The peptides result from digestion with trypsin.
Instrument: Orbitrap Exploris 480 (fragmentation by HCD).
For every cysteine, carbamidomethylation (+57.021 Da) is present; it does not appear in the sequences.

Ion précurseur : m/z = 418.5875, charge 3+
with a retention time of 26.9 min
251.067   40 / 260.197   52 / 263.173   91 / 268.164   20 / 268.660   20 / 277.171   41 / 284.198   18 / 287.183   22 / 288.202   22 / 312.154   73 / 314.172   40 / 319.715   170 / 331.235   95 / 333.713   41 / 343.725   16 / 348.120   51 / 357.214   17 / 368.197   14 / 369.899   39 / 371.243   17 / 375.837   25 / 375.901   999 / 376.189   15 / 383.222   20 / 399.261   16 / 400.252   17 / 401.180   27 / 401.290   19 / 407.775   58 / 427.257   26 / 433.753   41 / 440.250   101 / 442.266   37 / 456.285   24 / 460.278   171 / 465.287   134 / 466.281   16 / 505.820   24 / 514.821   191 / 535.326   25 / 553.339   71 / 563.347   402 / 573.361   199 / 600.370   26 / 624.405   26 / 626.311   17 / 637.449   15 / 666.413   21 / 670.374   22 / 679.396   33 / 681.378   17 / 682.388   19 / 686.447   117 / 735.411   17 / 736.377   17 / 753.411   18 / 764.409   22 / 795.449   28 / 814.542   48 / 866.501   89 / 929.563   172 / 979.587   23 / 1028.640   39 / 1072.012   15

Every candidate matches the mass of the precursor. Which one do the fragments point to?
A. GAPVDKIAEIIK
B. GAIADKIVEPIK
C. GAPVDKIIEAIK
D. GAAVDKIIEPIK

Selected: C, GAPVDKIIEAIK.

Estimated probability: 0.99
Peak identities: 260.197 -> y2, 268.164 -> APV internal, 287.183 -> y5^2, 312.154 -> PVD internal, 314.172 -> IEA internal, 331.235 -> y3, 343.725 -> y6^2, 357.214 -> DKI internal, 375.901 -> y10^3, 399.261 -> y7-17^2, 407.775 -> y7^2, 427.257 -> IIEA internal, 440.250 -> PVDK internal, 442.266 -> y4-18, 456.285 -> y8-18^2, 460.278 -> y4, 465.287 -> y8^2, 505.820 -> y9-18^2, 514.821 -> y9^2, 553.339 -> PVDKI internal, 563.347 -> y10^2, 573.361 -> y5, 686.447 -> y6, 814.542 -> y7, 929.563 -> y8, 1028.640 -> y9